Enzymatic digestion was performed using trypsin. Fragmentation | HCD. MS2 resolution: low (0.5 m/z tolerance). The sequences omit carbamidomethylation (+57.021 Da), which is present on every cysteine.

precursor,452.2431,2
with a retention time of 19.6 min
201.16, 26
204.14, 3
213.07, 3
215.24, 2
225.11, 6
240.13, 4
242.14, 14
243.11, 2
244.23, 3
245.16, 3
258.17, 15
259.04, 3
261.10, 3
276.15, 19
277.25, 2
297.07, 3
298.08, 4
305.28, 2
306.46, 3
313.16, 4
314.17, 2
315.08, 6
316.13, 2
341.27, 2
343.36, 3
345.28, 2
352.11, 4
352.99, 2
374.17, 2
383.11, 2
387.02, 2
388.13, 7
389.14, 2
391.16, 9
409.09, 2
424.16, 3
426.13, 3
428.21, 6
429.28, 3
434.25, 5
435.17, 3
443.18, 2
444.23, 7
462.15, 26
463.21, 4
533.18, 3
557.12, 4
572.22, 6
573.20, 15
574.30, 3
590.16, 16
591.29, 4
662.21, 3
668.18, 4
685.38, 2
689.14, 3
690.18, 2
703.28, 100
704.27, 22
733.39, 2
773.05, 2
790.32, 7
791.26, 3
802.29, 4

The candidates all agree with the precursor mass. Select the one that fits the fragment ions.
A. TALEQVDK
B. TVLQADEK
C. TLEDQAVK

The answer is B. b and y ion matches: 2 for A, 9 for B and 4 for C.

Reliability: 99%
Annotated peaks: 201.16 -> b2+, 258.17 -> y2-H2O+, 276.15 -> y2+, 391.16 -> y3+, 424.16 -> b4-H2O+, 462.15 -> y4+, 463.21 -> y4+ isotope, 572.22 -> y5-H2O+, 573.20 -> y5-NH3+, 574.30 -> y5-NH3+ isotope, 590.16 -> y5+, 591.29 -> y5+ isotope, 685.38 -> y6-H2O+, 703.28 -> y6+, 704.27 -> y6+ isotope, 802.29 -> y7+